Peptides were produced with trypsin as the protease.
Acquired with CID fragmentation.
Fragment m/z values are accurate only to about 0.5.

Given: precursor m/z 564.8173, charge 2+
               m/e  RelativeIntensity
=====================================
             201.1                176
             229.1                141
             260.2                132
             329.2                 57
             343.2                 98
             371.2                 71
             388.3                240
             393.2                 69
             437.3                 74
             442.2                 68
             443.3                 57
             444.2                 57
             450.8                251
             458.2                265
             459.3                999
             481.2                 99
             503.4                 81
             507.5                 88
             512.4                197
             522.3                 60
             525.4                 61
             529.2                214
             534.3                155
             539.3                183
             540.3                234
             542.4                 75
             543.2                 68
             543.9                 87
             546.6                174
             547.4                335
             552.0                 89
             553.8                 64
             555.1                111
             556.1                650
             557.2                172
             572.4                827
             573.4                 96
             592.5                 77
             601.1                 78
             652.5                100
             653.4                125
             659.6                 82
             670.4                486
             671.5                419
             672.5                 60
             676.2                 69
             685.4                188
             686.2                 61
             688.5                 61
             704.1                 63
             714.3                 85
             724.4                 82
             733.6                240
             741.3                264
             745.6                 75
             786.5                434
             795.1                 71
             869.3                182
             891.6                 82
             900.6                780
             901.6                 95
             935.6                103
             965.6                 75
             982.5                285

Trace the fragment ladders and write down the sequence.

Neutral mass 1127.620 Da (precursor m/z 564.8173, 2+).

y-ion series, C-terminus onward, starting at 19.018 (water plus a proton):
y2 260.2: +241.2 = a gap that fits K/Q + L/I (order open)
y3 388.3: +128.1 = K/Q
y4 459.3: +71.0 = A
y5 572.4: +113.1 = L/I
y6 671.5: +99.1 = V
y7 786.5: +115.0 = D
y8 900.6: +114.1 = N
Intact peptide (MH+) less the final y ion: 228.0 = a gap that fits D + L/I, or E + V, or M + P, or N + N (order open)

b series, N-terminal residue first, counted from a proton (1.007):
b2 229.1: +228.1 = a gap that fits D + L/I, or E + V, or M + P, or N + N (order open)
b3 343.2: +114.1 = N
b4 458.2: +115.0 = D
b6 670.4: +212.2 = a gap that fits D + P, or L/I + V (order open)
b7 741.3: +70.9 = A
b8 869.3: +128.0 = K/Q
b9 982.5: +113.2 = L/I
Last b ion to whole peptide (MH+, less water): 128.1 = K/Q

The steps fix <228.1>NDVLA(K/Q)L(K/Q), where a mass stands for residues that they leave open. Leu and Ile weigh the same, so both are written L.

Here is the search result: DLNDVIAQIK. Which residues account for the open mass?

Gap 228.1 -> DL (228.111)
The peptide's calculated mass is 1127.619 Da.

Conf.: high
Fragment assignments: a2+ at 201.1, b2+ at 229.1, y2+ at 260.2, b3+ at 343.2, y3-NH3+ at 371.2, y3+ at 388.3, y8++ at 450.8, b4+ at 458.2, y4+ at 459.3, y9++ at 507.5, b5-H2O+ at 539.3, b5-NH3+ at 540.3, parent-H2O++ at 556.1, y5+ at 572.4, y5+ isotope at 573.4, b6-NH3+ at 653.4, b6+ at 670.4, y6+ at 671.5, y6+ isotope at 672.5, b7-NH3+ at 724.4, b7+ at 741.3, y7+ at 786.5, b8+ at 869.3, y8+ at 900.6, y8+ isotope at 901.6, b9-NH3+ at 965.6, b9+ at 982.5